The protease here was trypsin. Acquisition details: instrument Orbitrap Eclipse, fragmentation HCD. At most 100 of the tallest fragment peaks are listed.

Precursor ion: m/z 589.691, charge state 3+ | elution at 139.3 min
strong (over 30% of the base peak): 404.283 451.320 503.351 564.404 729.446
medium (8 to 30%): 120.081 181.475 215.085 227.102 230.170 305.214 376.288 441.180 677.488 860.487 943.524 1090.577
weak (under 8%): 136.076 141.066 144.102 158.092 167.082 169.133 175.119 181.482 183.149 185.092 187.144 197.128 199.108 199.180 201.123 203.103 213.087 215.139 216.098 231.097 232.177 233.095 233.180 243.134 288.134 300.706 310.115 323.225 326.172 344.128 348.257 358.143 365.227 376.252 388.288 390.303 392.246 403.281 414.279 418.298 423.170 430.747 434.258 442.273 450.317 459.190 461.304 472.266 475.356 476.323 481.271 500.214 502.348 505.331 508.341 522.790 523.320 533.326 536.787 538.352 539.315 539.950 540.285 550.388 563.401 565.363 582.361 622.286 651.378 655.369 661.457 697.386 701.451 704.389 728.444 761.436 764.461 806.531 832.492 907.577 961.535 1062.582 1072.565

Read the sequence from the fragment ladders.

Charge 3+ and m/z 589.691 put the neutral mass of the precursor at 1766.051 Da.

y ions: C-terminus first, starting mass water plus a proton (19.018):
y1 451.320: +432.302 = K(+304.21)
y2 564.404: +113.084 = L/I
y3 677.488: +113.084 = L/I
y4 806.531: +129.043 = E
y5 907.577: +101.046 = T
Delta (MH+ - last y): 859.48 = an unresolved gap

b ions: N-terminus first, starting mass one proton (1.007):
b1 404.283: +403.276 = V with the terminal +304.21
b2 503.351: +99.068 = V
b4 729.446: +226.095 = a gap consistent with E + P
b5 860.487: +131.041 = M
b6 961.535: +101.048 = T
b7 1090.577: +129.042 = E
Step from the last b ion to MH+ less water: 658.47 = an unresolved gap

Sequence with mass gaps: (tmtpro)-VV<gap 226.095>MTELLK(tmtpro). Leu and Ile weigh the same, so both are written L.

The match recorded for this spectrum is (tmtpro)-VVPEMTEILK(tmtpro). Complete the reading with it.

226.095: PE, 226.095 by calculation
Calculated mass 1766.051 Da; observed 1766.051 Da.

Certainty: almost certain
What each peak is: b2 503.351, y1 451.320, b4 729.446, y2 564.404, b1 404.283, cleaved tag 305.214, b5 860.487, y3 677.488, int(PE) 227.102, int(MT-H2O) 215.085, b7 1090.577, b6-H2O 943.524, a1 376.288, int(TE) 231.097, a4 701.451, int(PE-CO) 199.108, int(TE-H2O) 213.087, a2 475.356, int(TE-CO) 203.103, b6 961.535, int(EI-CO) 215.139, y4 806.531, int(VP) 197.128, a7 1062.582, a5 832.492, int(PEMT) 459.190, y5 907.577, int(MT) 233.095, int(VPE) 326.172, int(PEM) 358.143, int(EI) 243.134, int(VP-CO) 169.133, b7-H2O 1072.565